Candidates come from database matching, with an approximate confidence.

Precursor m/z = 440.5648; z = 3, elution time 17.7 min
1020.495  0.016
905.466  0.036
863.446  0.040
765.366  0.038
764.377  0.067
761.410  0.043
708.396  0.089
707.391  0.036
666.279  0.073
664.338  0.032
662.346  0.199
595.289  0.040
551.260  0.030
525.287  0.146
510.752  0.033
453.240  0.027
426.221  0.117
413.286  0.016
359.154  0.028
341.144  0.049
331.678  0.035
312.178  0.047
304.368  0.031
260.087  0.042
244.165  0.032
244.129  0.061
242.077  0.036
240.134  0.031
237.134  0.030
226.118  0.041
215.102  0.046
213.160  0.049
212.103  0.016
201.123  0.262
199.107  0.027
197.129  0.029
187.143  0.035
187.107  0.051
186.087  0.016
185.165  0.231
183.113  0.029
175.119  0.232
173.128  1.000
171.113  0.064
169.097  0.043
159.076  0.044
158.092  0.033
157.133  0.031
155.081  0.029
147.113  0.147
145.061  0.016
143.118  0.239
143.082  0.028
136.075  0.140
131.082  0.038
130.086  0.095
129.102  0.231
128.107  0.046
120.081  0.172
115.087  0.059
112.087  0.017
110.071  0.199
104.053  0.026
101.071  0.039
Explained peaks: 110.071 = imm(H), 112.087 = imm(R-NH3), 145.061 = internal-GS, 158.092 = y_1-NH3, 169.097 = internal-SV-H2O, 173.128 = a_2, 175.119 = y_1, 183.113 = b_2-H2O, 185.165 = internal-LV-CO, 187.107 = internal-SV, 201.123 = b_2, 213.160 = internal-LV, 215.102 = internal-VD, 226.118 = internal-GSV-H2O, 237.134 = internal-VH, 242.077 = internal-DGS-H2O, 244.129 = internal-GSV, 260.087 = internal-DGS, 312.178 = y_2, 331.678 = y_5++, 359.154 = internal-VDGS, 426.221 = y_3, 453.240 = y_8++, 510.752 = y_9++, 525.287 = y_4, 662.346 = y_5, 761.410 = y_6, 905.466 = y_8, 1020.495 = y_9
What it could be:
1) SLVDGSVHVNHR [0.99]
Theoretical neutral mass: 1318.6742 Da
Explained intensity: 59%
Neutral mass: 1318.673 Da
Residues the ladder does not order: S1-L2, G5-S6

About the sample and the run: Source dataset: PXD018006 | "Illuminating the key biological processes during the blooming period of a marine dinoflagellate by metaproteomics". In terms of species, the sample is from Prorocentrum donghaiense. Trypsin digestion, Strata-X C18 desalting, high-pH reversed-phase fractionation into 10 fractions, each analysed twice by nano-LC-MS/MS on a Q Exactive HF, data-dependent top-30 acquisition, label-free. Conditions of this sample: material: cells (field phytoplankton); setting: coastal sea, dinoflagellate bloom area; extract: tryptic peptides, high-pH reversed-phase fraction. Digestion was done with trypsin. Peptides were fragmented with HCD and the spectra were recorded on Q Exactive HF.